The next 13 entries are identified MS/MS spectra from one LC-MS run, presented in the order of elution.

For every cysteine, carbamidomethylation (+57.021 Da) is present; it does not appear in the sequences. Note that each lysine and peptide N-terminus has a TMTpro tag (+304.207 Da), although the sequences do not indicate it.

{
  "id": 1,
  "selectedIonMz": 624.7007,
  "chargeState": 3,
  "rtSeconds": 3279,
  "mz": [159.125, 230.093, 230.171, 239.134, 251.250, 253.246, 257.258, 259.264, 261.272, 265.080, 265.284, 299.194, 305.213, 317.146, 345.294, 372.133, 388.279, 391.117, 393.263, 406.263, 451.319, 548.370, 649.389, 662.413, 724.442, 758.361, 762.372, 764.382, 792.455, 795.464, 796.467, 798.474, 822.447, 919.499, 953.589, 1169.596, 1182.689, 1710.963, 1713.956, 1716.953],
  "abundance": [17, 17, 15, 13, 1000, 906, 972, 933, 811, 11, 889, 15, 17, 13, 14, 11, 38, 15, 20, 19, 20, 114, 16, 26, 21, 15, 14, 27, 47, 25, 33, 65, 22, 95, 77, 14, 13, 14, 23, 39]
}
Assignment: TKDPCNPK
Assignment confidence: very likely
Next best: none close
PTMs: only the fixed ones; Monoisotopic mass: 1871.0757 Da; Precursor error: +2.5 ppm; Share of listed intensity explained: 6%
Peak assignments: 305.213 whole tag; 406.263 b1; 451.319 y1; 548.370 y2; 662.413 y3; 822.447 y4; 919.499 y5; 953.589 b3

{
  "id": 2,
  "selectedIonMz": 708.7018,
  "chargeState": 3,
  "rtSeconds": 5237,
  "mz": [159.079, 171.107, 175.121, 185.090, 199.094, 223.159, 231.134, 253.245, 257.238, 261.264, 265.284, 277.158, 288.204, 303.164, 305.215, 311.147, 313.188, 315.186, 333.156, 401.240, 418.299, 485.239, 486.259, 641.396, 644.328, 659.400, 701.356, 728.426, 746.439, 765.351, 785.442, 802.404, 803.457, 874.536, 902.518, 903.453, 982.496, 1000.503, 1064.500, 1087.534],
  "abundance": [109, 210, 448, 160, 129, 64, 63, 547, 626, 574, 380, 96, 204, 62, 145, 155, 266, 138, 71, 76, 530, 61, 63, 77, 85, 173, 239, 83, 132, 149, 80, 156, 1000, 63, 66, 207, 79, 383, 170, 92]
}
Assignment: LPSGSGVASPTTGSAM[Oxidation]DIR
Assignment confidence: near certain
Next best: none close
PTMs: oxidation on M16; Monoisotopic mass: 2123.0853 Da; Precursor error: -0.8 ppm; Share of listed intensity explained: 52%
Peak assignments: 175.121 y1; 288.204 y2; 305.215 whole tag; 418.299 b1; 641.396 b4-H2O; 659.400 b4; 701.356 y7-CH4SO; 728.426 b5-H2O; 746.439 b5; 765.351 y7; 785.442 b6-H2O; 802.404 y8-CH4SO; 803.457 b6; 874.536 a7; 902.518 b7; 903.453 y9-CH4SO; 1000.503 y10-CH4SO; 1064.500 y10; 1087.534 y11-CH4SO

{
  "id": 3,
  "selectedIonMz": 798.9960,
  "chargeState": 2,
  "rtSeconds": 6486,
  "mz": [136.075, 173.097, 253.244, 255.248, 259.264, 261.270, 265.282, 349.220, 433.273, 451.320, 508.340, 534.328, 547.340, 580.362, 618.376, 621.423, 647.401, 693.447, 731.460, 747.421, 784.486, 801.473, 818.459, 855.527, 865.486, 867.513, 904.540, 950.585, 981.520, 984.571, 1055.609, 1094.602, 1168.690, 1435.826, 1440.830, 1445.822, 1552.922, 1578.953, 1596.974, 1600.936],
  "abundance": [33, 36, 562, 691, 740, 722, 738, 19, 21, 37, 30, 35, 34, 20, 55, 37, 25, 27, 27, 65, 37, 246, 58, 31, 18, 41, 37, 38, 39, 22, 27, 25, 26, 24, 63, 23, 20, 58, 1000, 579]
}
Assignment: QTISGILEK
Assignment confidence: very likely
Next best: none close
PTMs: only the fixed ones; Monoisotopic mass: 1595.9744 Da; Precursor error: +1.9 ppm; Share of listed intensity explained: 19%
Peak assignments: 433.273 b1; 451.320 y1; 580.362 y2; 647.401 b3; 693.447 y3; 904.540 b6; 950.585 y6; 1596.974 p

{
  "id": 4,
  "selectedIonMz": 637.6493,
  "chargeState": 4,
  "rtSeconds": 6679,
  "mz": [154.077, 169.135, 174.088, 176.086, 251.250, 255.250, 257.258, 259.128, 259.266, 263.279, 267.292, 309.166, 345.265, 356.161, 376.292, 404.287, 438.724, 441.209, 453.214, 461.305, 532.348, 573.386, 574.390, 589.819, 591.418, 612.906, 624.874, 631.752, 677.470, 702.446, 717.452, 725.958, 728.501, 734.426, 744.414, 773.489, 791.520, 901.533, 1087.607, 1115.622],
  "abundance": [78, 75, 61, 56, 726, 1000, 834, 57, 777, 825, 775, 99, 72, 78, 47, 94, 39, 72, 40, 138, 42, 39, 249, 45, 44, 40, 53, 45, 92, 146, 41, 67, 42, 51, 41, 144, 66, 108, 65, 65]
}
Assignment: VGLQAQPVPEEIVKK
Assignment confidence: very likely
Next best: none close
PTMs: only the fixed ones; Monoisotopic mass: 2546.5617 Da; Precursor error: +2.5 ppm; Share of listed intensity explained: 14%
Peak assignments: 376.292 a1; 404.287 b1; 461.305 b2; 574.390 b3; 612.906 y5(2+); 702.446 b4; 717.452 y7-NH3(2+); 725.958 y7(2+); 773.489 b5; 901.533 b6

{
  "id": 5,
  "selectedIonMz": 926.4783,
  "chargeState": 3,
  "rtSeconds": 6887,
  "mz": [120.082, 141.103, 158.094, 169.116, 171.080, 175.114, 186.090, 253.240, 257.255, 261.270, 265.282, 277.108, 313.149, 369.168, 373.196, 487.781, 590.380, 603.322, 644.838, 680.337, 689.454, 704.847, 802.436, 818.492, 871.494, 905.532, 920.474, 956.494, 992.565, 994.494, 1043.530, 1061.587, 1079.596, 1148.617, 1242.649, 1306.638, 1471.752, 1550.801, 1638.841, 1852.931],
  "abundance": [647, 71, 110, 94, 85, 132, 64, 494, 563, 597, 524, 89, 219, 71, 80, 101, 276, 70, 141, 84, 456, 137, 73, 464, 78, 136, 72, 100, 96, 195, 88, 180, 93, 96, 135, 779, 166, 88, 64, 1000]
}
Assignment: ATLVESSSSGFTPSGAGASVSM[Oxidation]IASR
Assignment confidence: very likely
Next best: none close
PTMs: oxidation on M22; Monoisotopic mass: 2776.3874 Da; Precursor error: +9.2 ppm; Share of listed intensity explained: 47%
Peak assignments: 120.082 imm F; 158.094 y1-NH3; 313.149 internal PSGA; 590.380 b3; 680.337 y6; 689.454 b4; 802.436 y8-CH4SO; 818.492 b5; 905.532 b6; 920.474 p-H2O(3+); 992.565 b7; 994.494 y10; 1061.587 b8-H2O; 1079.596 b8; 1148.617 b9-H2O; 1306.638 y14; 1471.752 b12; 1550.801 b13-H2O

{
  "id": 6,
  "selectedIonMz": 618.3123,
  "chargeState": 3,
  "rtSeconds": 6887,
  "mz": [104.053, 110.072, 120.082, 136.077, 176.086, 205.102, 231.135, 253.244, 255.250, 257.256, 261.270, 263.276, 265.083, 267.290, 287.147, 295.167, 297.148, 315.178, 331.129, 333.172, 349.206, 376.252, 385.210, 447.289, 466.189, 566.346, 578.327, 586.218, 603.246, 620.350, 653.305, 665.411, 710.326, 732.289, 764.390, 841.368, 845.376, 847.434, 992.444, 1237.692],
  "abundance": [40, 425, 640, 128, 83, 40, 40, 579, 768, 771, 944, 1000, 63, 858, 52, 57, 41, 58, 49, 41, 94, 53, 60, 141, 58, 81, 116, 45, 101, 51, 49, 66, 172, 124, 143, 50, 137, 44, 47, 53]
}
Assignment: MGCGMAEFVDK
Assignment confidence: very likely
Next best: none close
PTMs: only the fixed ones; Monoisotopic mass: 1851.9178 Da; Precursor error: -1.5 ppm; Share of listed intensity explained: 13%
Peak assignments: 104.053 imm M; 120.082 imm F; 566.346 y2; 653.305 b3; 665.411 y3; 710.326 b4; 841.368 b5

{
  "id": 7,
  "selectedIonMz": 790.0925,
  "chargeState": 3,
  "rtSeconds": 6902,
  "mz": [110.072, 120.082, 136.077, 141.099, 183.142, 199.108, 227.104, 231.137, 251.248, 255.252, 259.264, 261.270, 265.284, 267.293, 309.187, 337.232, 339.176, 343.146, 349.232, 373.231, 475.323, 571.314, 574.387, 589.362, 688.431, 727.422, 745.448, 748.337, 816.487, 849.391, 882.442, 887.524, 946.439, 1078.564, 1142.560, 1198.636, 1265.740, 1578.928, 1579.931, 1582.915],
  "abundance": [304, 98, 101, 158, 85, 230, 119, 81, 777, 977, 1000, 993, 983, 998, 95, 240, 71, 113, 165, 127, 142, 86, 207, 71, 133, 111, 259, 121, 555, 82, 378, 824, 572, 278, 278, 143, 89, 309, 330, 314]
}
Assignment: GIVNGAAPELPVPTGGPM[Oxidation]AGSR
Assignment confidence: very likely
Next best: none close
PTMs: oxidation on M18; Monoisotopic mass: 2367.2541 Da; Precursor error: +0.7 ppm; Share of listed intensity explained: 29%
Peak assignments: 475.323 b2; 574.387 b3; 688.431 b4; 745.448 b5; 748.337 y8; 816.487 b6; 849.391 y9; 882.442 y10-CH4SO; 887.524 b7; 946.439 y10; 1078.564 y12-CH4SO; 1142.560 y12

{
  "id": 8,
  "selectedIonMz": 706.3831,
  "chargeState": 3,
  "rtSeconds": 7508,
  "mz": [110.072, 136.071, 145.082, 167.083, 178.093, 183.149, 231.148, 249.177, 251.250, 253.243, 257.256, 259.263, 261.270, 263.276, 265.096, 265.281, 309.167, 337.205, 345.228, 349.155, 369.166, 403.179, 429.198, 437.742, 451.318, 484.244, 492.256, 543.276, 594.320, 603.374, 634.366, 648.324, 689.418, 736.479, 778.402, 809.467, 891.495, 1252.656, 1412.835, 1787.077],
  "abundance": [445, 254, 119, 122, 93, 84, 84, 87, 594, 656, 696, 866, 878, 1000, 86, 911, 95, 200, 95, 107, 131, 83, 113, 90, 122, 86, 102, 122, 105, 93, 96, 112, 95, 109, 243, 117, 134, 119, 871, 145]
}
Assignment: GMTPSLETEMTLAK
Assignment confidence: very likely
Next best: none close
PTMs: only the fixed ones; Monoisotopic mass: 2116.1405 Da; Precursor error: -6.2 ppm; Share of listed intensity explained: 7%
Peak assignments: 451.318 y1; 594.320 b3; 736.479 y4; 778.402 b5; 891.495 b6

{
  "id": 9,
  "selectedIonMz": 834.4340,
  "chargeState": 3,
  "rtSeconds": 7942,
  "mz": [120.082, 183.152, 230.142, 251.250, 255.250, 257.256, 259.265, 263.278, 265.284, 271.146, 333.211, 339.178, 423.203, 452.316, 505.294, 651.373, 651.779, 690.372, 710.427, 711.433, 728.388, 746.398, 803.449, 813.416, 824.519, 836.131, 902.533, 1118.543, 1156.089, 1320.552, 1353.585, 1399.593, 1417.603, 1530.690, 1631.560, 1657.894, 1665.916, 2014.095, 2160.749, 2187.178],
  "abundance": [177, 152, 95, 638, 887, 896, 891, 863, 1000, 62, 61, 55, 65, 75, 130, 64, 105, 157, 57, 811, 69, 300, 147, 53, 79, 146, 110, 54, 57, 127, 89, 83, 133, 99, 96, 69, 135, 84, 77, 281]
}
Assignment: AEPGSPDCDSPLFLPYK
Assignment confidence: very likely
Next best: none close
PTMs: only the fixed ones; Monoisotopic mass: 2500.2805 Da; Precursor error: -0.1 ppm; Share of listed intensity explained: 21%
Peak assignments: 120.082 imm F; 505.294 b2; 711.433 y3; 728.388 b5-H2O; 746.398 b5; 824.519 y4; 1320.552 b10; 1399.593 b11-H2O; 1417.603 b11; 1530.690 b12

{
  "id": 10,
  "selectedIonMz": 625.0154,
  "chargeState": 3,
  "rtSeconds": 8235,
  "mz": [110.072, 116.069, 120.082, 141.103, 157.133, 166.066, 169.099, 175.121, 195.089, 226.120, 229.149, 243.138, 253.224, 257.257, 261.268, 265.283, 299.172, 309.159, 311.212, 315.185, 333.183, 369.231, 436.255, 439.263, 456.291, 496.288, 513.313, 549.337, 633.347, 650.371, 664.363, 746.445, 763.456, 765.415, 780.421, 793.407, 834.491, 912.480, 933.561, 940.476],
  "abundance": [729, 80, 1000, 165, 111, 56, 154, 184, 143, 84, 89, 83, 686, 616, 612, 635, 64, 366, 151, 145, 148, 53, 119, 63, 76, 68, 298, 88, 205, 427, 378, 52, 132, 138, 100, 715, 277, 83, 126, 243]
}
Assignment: MLDEFVALHGPALR
Assignment confidence: near certain
Next best: none close
PTMs: only the fixed ones; Monoisotopic mass: 1872.0252 Da; Precursor error: -0.5 ppm; Share of listed intensity explained: 56%
Peak assignments: 110.072 imm H; 120.082 imm F; 175.121 y1; 195.089 internal HG; 226.120 internal GPA; 436.255 b1; 439.263 y4-NH3; 456.291 y4; 496.288 y5-NH3; 513.313 y5; 549.337 b2; 633.347 y6-NH3; 650.371 y6; 664.363 b3; 763.456 y7; 765.415 a4; 793.407 b4; 834.491 y8; 912.480 a5; 933.561 y9; 940.476 b5

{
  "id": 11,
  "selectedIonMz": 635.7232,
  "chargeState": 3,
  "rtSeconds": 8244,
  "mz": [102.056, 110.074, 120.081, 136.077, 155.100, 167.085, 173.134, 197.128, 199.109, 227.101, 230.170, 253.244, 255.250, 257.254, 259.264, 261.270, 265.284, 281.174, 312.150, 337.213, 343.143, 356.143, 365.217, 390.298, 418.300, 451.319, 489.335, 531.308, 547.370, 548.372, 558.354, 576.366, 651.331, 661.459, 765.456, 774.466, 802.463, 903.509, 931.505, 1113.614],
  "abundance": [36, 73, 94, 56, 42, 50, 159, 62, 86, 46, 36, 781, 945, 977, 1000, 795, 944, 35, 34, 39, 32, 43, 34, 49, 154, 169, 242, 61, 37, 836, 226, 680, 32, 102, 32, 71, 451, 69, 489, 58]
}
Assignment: LASPEEISLLPK
Assignment confidence: near certain
Next best: none close
PTMs: only the fixed ones; Monoisotopic mass: 1904.1480 Da; Precursor error: -0.1 ppm; Share of listed intensity explained: 36%
Peak assignments: 102.056 imm E; 356.143 internal PEE; 418.300 b1; 451.319 y1; 489.335 b2; 548.372 y2; 558.354 b3-H2O; 576.366 b3; 661.459 y3; 774.466 a5; 802.463 b5; 903.509 a6; 931.505 b6; 1113.614 b8-H2O

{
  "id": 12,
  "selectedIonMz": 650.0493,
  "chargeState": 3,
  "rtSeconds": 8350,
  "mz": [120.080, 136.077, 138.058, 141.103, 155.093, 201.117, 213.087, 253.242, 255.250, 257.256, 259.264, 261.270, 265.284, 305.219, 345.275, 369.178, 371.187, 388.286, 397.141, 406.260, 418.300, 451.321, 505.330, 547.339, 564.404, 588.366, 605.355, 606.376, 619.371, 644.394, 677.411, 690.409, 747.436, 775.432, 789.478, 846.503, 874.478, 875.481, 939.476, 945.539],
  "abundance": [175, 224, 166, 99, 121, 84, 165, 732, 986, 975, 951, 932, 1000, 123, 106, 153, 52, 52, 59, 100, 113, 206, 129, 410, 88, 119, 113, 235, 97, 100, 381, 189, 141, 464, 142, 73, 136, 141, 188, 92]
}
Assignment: LEPMVAPDLNLK
Assignment confidence: very likely
Next best: none close
PTMs: only the fixed ones; Monoisotopic mass: 1947.1360 Da; Precursor error: -5.1 ppm; Share of listed intensity explained: 15%
Peak assignments: 418.300 b1; 451.321 y1; 547.339 b2; 564.404 y2; 644.394 b3; 747.436 a4; 775.432 b4; 945.539 b6

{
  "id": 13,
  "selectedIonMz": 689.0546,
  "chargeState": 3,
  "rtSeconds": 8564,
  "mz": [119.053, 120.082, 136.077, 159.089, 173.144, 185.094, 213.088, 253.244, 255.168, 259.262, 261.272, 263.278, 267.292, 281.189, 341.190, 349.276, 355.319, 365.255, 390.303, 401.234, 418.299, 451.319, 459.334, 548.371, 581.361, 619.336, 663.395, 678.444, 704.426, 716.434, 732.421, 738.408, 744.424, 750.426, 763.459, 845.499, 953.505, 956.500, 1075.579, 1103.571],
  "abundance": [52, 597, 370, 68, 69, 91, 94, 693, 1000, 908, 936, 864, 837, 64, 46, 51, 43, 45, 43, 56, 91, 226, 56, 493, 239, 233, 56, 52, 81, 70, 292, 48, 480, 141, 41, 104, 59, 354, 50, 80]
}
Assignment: IYYPDFIVSDPK
Assignment confidence: near certain
Next best: none close
PTMs: only the fixed ones; Monoisotopic mass: 2064.1429 Da; Precursor error: -0.4 ppm; Share of listed intensity explained: 35%
Peak assignments: 120.082 imm F; 136.077 imm Y; 390.303 a1; 418.299 b1; 451.319 y1; 548.371 y2; 581.361 b2; 663.395 y3; 716.434 a3; 732.421 y4-H2O; 744.424 b3; 750.426 y4; 956.500 b5; 1075.579 a6; 1103.571 b6

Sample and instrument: Source organism: Cricetulus griseus. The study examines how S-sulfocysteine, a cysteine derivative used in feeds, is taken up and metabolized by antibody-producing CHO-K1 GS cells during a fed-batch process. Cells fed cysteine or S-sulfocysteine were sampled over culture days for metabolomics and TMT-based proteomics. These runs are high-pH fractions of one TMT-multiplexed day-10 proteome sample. Recorded for this sample: run type: fraction series; strain: CHO-K1 GS; material: cells; extract: tryptic peptides, high pH reversed-phase fraction; fraction: fraction 3. Protease used: trypsin. The mass spectrometer used for acquisition was timsTOF Pro.